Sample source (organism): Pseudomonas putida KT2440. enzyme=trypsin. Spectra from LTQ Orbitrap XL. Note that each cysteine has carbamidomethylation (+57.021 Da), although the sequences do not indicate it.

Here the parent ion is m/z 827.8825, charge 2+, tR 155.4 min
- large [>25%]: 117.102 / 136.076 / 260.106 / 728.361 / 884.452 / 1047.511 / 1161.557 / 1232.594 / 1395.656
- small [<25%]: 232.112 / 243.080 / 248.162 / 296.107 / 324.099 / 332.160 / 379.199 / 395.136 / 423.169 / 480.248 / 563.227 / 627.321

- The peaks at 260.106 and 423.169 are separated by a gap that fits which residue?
  The separation is 163.063, consistent with tyrosine (Y) at residue mass 163.063.

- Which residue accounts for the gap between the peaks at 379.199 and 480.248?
  Delta = 101.049; match: threonine (T) (residue mass 101.048).

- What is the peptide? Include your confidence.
  VCYANYGVTFTMTK [99%]

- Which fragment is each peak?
  260.106 (b2), 884.452 (y8), 1395.656 (y12), 136.076 (Y immonium), 728.361 (y6), 1047.511 (y9), 1161.557 (y10), 1232.594 (y11), 232.112 (a2), 480.248 (y4), 395.136 (int CYA), 423.169 (b3), 296.107 (int CY-CO), 248.162 (y2), 627.321 (y5), 324.099 (int CY), 379.199 (y3)

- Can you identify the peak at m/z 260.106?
  m/z 260.106 is b2: the first 2 residues (VC), charge 1+.